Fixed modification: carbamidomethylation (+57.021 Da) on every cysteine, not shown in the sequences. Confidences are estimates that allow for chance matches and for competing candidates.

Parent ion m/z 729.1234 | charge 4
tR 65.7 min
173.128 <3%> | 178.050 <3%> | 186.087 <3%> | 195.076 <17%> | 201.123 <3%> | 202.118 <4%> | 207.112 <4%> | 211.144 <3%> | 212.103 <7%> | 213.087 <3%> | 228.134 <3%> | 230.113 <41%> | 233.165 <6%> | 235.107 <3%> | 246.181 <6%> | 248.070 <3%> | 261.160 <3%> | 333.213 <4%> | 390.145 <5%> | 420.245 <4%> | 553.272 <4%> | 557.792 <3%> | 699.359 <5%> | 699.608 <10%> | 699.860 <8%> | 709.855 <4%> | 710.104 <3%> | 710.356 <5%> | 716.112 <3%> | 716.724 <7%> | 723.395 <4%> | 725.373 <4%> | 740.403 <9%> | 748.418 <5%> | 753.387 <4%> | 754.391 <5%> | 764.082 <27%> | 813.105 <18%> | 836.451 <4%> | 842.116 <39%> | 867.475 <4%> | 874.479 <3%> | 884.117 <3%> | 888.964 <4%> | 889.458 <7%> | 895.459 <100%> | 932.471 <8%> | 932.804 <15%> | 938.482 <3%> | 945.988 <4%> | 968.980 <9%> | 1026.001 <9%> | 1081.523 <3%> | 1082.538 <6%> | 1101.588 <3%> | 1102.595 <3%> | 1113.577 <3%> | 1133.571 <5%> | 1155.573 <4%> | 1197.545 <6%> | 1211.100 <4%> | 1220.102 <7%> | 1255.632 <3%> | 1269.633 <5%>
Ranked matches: {"TQCSFAAAMLRLGGRVISMDNITSSVK": 0.90}
Chemical formula: C122H209N37O39S3
Intensity explained: 59%
Backbone bonds with an ion: 11 of 26
Measured neutral mass: 2912.464 Da
Fragment ions:
895.459 → y25+++
230.113 → b2+
842.116 → y24+++
764.082 → y22+++
813.105 → y23+++
740.403 → y21+++
716.724 → y20+++
212.103 → b2-H2O+
246.181 → y2+
748.418 → y7+
390.145 → b3+
202.118 → a2+
420.245 → y4+
207.112 → internal-SF-CO
333.213 → y3+
248.070 → internal-CS
173.128 → internal-IS-CO
235.107 → internal-SF
1101.588 → y21-NH3++
1081.523 → y10+
228.134 → internal-NI
201.123 → internal-IS
213.087 → b2-NH3+

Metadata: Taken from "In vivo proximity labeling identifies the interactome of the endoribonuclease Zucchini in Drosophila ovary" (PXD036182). Sampled organism(s): Drosophila melanogaster. Sample conditions: material: ovary; genotype: transgenic Zucchini-TurboID; treatment: bait: Zucchini-TurboID; extract: streptavidin-enriched biotinylated peptides. Protease for the digest: trypsin. The instrument in this experiment was Orbitrap Eclipse; ions were fragmented by HCD.